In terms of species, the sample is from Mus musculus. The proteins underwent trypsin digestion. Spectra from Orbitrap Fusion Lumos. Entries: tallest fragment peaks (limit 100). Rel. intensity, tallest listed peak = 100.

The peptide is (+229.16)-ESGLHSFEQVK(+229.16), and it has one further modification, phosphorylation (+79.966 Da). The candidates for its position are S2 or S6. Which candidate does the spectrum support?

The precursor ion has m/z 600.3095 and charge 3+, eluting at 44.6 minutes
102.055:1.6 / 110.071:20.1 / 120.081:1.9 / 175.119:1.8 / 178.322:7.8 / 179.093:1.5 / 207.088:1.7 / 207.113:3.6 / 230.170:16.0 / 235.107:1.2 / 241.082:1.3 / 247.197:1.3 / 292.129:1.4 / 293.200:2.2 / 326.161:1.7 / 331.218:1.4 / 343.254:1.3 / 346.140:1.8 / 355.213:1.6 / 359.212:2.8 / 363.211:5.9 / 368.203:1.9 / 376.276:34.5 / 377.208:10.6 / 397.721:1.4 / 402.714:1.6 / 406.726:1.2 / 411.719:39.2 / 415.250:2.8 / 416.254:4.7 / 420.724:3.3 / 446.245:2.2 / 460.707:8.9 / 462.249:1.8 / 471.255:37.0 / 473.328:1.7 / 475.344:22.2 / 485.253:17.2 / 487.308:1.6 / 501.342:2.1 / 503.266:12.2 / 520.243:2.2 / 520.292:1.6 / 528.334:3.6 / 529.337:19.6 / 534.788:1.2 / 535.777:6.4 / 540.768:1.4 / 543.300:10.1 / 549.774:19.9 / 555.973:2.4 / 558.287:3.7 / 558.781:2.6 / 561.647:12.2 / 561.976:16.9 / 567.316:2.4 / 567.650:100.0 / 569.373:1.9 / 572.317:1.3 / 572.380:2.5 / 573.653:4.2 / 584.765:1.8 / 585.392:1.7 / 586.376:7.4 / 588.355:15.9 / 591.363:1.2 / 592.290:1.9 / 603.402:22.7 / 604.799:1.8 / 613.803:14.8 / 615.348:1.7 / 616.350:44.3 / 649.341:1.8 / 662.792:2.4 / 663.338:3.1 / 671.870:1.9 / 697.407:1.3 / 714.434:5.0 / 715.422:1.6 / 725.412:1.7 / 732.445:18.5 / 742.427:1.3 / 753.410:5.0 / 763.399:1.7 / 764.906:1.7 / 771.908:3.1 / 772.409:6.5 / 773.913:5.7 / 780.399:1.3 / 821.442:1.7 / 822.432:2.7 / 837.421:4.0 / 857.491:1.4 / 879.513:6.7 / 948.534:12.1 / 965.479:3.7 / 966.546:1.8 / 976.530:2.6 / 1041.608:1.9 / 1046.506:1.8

A modification at S6 accounts for b5++ at 377.208, b3 at 503.266 and b4 at 616.350, whereas one at S2 does not. Site assignment: S6 ((+229.16)-ESGLHS(+79.97)FEQVK(+229.16)).

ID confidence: 99%
Identified fragments: y1 +K(+229.16) = 376.276; y2 +V = 475.344; y3 +Q = 603.402; y4 +E = 732.445; y5 +F = 879.513; y6 +S(+79.97) = 1046.506; y7++ +H = 592.290; b1 +(+229.16)-E = 359.212; b2 +S = 446.245; b3 +G = 503.266; b4 +L = 616.350; b5 +H = 753.410; b5++ = 377.208; b6++ +S(+79.97) = 460.707; b9++ +FEQ = 662.792; y3-H2O = 585.392; y3-NH3 = 586.376; y4-H2O = 714.434; y4-NH3 = 715.422; y6-H3PO4 = 948.534; y7-H3PO4++ = 543.300; y10-H3PO4++ = 671.870; b3-H2O = 485.253; b5-H2O++ = 368.203; b6-H3PO4 = 822.432; b6-H3PO4++ = 411.719; b8-H3PO4++ = 549.774; b9-H3PO4++ = 613.803; b10-H3PO4++ = 663.338; a1 = 331.218; a4 = 588.355; a5 = 725.412; prec-H3PO4+++ = 567.650; E immonium = 102.055; H immonium = 110.071; F immonium = 120.081; tag ion = 230.170